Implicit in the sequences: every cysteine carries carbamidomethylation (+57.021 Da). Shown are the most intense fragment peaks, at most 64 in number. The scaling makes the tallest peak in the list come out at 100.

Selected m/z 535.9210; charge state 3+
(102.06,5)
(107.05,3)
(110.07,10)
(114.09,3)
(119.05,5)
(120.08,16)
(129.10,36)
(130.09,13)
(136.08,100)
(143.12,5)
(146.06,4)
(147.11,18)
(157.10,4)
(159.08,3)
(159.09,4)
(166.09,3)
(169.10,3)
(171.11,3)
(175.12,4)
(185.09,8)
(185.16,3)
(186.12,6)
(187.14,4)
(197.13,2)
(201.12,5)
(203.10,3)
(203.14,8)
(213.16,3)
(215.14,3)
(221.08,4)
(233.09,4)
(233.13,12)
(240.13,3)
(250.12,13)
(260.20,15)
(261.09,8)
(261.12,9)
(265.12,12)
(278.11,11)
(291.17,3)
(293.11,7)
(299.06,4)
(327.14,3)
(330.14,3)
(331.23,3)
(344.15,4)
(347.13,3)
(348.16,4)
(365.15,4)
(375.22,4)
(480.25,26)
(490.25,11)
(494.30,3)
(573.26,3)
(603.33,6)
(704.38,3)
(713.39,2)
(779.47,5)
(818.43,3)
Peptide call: NYSPYYNTIDDLK
Assignment confidence: 99%
Chemical formula: C73H104N16O25 | Calculated mass: 1604.7359 Da | Error: +3.3 ppm | Cleavages seen: 9 of 12 | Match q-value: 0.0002 | Protein match: Keratin, type I cytoskeletal 9 (KRT9, P35527) | Species: Homo sapiens | Precursor neutral mass: 1604.741 Da
Fragment ions: 147.11 y1 +K; 260.20 y2 +L; 375.22 y3 +D; 490.25 y4 +D; 603.33 y5 +I; 704.38 y6 +T; 818.43 y7 +N; 278.11 b2 +NY; 365.15 b3 +S; 129.10 y1-H2O; 130.09 y1-NH3; 261.09 b2-NH3; 347.13 b3-H2O; 250.12 a2; 157.10 internal SP-CO; 185.09 internal SP; 187.14 internal TI-CO; 197.13 internal TI-H2O; 215.14 internal TI; 233.13 internal PY-CO; 261.12 internal PY; 327.14 internal YY; 330.14 internal YSP-H2O; 344.15 internal IDD; 348.16 internal YSP; 136.08 imm. Y

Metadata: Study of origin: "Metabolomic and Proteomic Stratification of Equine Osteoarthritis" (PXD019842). Species of origin: Equus caballus. Peptides were produced with trypsin as the protease. MS used: Q Exactive.